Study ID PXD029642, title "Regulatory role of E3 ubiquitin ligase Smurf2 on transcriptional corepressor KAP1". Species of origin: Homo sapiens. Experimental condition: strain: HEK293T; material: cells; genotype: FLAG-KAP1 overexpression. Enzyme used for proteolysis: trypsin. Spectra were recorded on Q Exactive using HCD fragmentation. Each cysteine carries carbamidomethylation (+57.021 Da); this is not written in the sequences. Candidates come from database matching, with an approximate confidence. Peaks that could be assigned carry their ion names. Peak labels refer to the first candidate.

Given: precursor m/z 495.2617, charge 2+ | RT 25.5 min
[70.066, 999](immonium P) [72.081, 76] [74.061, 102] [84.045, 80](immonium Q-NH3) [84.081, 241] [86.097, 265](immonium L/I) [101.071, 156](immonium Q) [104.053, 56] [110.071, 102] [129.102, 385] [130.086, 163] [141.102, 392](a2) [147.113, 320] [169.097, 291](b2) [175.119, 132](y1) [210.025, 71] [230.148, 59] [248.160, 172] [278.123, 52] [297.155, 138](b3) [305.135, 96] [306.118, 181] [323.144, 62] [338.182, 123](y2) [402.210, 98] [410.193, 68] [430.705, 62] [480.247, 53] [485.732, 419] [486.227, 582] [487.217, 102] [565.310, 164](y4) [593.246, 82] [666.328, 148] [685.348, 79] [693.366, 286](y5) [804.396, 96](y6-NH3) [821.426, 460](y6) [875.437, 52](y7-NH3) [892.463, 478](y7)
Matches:
1) PAQQNLYR - very strong
PTMs: none
Chemical formula: C43H68N14O13
Monoisotopic mass: 988.5090 Da
Observed mass: 988.509 Da
Stretches of unproven order: N5-L6